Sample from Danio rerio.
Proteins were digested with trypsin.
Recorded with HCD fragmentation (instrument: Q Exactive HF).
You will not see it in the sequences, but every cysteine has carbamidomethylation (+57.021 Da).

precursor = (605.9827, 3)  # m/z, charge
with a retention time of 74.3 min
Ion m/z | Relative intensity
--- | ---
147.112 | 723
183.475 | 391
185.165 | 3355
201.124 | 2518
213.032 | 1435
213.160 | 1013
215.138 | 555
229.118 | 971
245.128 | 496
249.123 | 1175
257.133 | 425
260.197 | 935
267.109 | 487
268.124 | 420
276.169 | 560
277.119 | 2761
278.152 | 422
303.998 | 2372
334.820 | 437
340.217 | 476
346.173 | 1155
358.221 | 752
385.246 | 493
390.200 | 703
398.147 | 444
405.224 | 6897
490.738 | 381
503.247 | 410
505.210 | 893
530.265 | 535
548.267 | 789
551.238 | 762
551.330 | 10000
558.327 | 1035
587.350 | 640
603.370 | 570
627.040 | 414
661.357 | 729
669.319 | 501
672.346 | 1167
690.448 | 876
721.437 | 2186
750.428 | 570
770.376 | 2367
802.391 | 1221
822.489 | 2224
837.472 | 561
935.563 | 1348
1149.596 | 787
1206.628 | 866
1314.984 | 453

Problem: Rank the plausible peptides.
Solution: LVMEHGPNTSFTLELK, probability 0.99

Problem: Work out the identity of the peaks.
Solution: y_1+ (147.11), y_2+ (260.20), y_5+ (603.37), y_6+ (750.43), y_7+ (837.47), y_10+ (1149.60), y_11+ (1206.63), y_12++ (672.35), y_14++ (802.39), b_2+ (213.16), a_2+ (185.17), internal MEH (398.15)